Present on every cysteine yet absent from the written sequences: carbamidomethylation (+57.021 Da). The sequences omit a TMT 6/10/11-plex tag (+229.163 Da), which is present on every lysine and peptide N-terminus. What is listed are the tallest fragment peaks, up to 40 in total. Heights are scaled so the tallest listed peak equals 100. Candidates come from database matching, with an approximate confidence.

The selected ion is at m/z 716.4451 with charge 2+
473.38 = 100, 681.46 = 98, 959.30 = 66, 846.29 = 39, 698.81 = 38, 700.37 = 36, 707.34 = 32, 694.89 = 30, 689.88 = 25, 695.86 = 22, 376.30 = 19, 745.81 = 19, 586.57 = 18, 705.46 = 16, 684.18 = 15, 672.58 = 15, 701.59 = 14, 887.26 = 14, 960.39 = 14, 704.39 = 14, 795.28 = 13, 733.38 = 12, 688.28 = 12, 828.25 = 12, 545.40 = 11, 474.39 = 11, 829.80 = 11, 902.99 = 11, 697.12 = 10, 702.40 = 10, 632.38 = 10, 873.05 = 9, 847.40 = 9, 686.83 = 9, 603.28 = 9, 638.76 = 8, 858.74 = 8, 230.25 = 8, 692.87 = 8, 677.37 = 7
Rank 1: DSLSTLIPK
Conf.: confident, 99%
Modified residues: only the fixed ones
Formula: C59[13C]8H116N12[15N]2O19
Calculated monoisotopic mass: 1430.8750 Da
Precursor error: +0.4 ppm
Explained intensity: 31%
Backbone bonds with an ion: 6 of 8
Species: Homo sapiens
Annotation:
- 473.38: y2
- 846.29: b6
- 707.34: precursor-18^2
- 376.30: y1
- 586.57: y3
- 733.38: b5
- 545.40: b3
- 474.39: y2 isotope
- 632.38: b4
- 847.40: b6 isotope

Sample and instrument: The sample under study is from Homo sapiens. Digestion: trypsin. These are CID spectra acquired on Orbitrap Fusion. Fragment tolerance: 0.5 m/z.